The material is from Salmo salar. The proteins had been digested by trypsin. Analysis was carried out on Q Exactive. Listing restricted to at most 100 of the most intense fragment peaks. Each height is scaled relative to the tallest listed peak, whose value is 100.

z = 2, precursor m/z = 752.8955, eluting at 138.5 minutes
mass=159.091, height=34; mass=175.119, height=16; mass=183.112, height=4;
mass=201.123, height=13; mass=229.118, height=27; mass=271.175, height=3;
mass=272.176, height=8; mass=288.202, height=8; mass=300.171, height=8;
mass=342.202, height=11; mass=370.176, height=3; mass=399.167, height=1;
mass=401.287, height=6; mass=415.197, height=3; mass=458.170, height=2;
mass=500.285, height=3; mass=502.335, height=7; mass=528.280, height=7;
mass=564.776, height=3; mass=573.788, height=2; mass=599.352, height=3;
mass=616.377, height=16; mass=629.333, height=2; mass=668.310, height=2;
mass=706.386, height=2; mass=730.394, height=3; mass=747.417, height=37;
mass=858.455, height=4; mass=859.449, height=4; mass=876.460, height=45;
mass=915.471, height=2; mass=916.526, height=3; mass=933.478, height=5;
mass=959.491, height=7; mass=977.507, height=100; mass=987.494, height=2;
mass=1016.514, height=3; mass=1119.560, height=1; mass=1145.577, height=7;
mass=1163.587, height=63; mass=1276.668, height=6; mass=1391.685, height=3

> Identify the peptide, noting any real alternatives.
LDIWTEMNTLLR
Estimated probability: 0.99

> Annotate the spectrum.
159.091 (imm(W)) | 175.119 (y1) | 201.123 (a2) | 229.118 (b2) | 271.175 (y2-NH3) | 272.176 (internal IW-CO) | 288.202 (y2) | 300.171 (internal IW) | 342.202 (b3) | 401.287 (y3) | 415.197 (internal DIW) | 500.285 (a4) | 502.335 (y4) | 528.280 (b4) | 573.788 (y9-NH3 2+) | 599.352 (y5-NH3) | 616.377 (y5) | 629.333 (b5) | 730.394 (y6-NH3) | 747.417 (y6) | 858.455 (y7-H2O) | 876.460 (y7) | 959.491 (y8-H2O) | 977.507 (y8) | 1145.577 (y9-H2O) | 1163.587 (y9) | 1276.668 (y10) | 1391.685 (y11)